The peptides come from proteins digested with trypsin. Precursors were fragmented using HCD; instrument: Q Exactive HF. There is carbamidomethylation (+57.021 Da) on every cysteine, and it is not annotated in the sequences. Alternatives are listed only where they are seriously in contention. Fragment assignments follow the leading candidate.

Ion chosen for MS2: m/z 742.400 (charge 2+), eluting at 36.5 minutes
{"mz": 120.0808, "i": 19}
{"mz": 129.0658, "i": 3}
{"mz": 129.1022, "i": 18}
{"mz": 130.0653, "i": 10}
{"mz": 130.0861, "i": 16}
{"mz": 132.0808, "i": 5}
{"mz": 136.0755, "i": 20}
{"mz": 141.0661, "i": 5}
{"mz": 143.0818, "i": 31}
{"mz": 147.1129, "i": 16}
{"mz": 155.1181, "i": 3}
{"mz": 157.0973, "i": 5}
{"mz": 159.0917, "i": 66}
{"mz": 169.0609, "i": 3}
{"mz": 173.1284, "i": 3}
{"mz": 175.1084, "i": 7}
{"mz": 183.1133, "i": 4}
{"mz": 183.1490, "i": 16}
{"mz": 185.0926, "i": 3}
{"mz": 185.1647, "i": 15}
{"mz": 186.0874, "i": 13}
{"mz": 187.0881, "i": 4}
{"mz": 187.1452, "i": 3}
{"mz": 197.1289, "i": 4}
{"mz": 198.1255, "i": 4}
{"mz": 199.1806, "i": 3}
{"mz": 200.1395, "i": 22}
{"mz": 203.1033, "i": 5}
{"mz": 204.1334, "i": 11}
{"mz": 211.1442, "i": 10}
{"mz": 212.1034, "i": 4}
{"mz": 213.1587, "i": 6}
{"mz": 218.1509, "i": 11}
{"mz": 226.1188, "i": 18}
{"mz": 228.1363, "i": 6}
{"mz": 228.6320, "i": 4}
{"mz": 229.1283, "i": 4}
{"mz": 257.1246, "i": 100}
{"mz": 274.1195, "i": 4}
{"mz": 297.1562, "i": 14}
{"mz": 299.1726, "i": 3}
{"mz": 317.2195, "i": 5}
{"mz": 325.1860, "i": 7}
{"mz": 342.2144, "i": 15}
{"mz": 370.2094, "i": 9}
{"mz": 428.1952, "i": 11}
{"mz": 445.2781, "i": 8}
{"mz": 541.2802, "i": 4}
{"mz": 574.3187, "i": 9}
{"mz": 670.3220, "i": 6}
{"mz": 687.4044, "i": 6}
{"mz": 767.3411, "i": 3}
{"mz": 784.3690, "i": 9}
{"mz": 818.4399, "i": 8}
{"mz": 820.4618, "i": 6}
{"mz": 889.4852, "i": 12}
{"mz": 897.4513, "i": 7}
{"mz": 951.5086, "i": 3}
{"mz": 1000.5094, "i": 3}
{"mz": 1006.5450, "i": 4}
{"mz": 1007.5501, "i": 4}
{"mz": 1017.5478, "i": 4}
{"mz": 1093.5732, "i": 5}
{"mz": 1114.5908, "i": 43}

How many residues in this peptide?
Its length is 14 residues.

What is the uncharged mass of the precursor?
The m/z less the proton mass (1.00728), all multiplied by 2, is 1482.785 Da.

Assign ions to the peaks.
147.1129 (y1); 218.1509 (y2); 445.2781 (y4); 574.3187 (y5); 687.4044 (y6); 818.4399 (y7); 889.4852 (y8); 1017.5478 (y9); 1114.5908 (y10); 143.0818 (b2); 257.1246 (b3); 370.2094 (b4); 129.1022 (y1-H2O); 130.0861 (y1-NH3); 200.1395 (y2-H2O); 1000.5094 (y9-NH3); 229.1283 (a3); 342.2144 (a4); 297.1562 (int. PQA); 299.1726 (int. ANL); 325.1860 (int. NLP); 428.1952 (int. PQAM); 541.2802 (int. PQAMI); 670.3220 (int. PQAMIE)

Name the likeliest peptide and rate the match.
AANLPQAMIENIAK
Probability correct: 99%

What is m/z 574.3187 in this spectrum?
The peak at m/z 574.3187 is y5: the last 5 residues (ENIAK), charge 1+.

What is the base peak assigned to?
Identity of m/z 257.1246: b3 - the first 3 residues (AAN), charge 1+.